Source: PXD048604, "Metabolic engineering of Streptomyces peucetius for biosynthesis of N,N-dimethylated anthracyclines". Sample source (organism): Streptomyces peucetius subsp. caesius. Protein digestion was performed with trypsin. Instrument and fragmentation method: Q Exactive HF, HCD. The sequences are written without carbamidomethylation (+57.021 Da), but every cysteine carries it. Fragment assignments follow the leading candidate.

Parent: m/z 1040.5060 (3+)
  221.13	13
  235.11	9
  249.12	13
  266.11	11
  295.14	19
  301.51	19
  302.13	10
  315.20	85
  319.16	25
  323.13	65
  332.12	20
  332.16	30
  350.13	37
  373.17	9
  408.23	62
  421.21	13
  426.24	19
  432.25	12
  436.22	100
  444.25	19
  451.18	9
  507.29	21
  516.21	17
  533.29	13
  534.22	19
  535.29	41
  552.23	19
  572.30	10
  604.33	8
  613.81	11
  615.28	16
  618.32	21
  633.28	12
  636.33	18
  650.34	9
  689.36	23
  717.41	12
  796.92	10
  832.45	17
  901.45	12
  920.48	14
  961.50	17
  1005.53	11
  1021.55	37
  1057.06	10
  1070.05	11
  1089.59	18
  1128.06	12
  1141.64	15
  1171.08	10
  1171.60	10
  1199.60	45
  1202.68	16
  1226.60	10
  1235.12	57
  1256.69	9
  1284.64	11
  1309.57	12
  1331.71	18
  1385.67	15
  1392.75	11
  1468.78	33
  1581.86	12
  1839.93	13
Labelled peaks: y(3) +PAK = 315.20, y(4) +E = 444.25, y(5) +Q = 572.30, y(7) +FL = 832.45, y(8) +E = 961.50, y(9) +K = 1089.59, y(10) +I = 1202.68, y(11) +E = 1331.71, y(12) +H = 1468.78, y(13) +L = 1581.86, y(15) +EE = 1839.93, y(15) 2+ = 920.48, y(17) 2+ +AV = 1005.53, y(18) 2+ +E = 1070.05, y(20) 2+ +SD = 1171.08, y(21) 2+ +G = 1199.60, y(22) 2+ +A = 1235.12, y(23) 2+ +V = 1284.64, y(25) 2+ +SD = 1385.67, b(5) = 552.23, y(4)-H2O = 426.24, y(7)-NH3 2+ = 408.23, y(22)-NH3 2+ = 1226.60, b(3)-H2O = 332.16, b(5)-H2O = 534.22, b(6)-H2O = 633.28, internal TF-CO = 221.13, internal FS = 235.11, internal TF = 249.12, internal SDV = 302.13, internal FSD-H2O = 332.12, internal FSD = 350.13, internal SDVA = 373.17, internal TFSD = 451.18
Shortlist: {"TTFSDVAGSDEAVEELHEIKEFLQEPAK": 0.99}
Monoisotopic mass: 3118.4983 Da | Taxon: Streptomyces peucetius | Precursor neutral mass: 3118.496 Da | Stretches of unproven order: T1-F3, S4-D5, S9-D10, A12-V13, F22-L23, P26-K28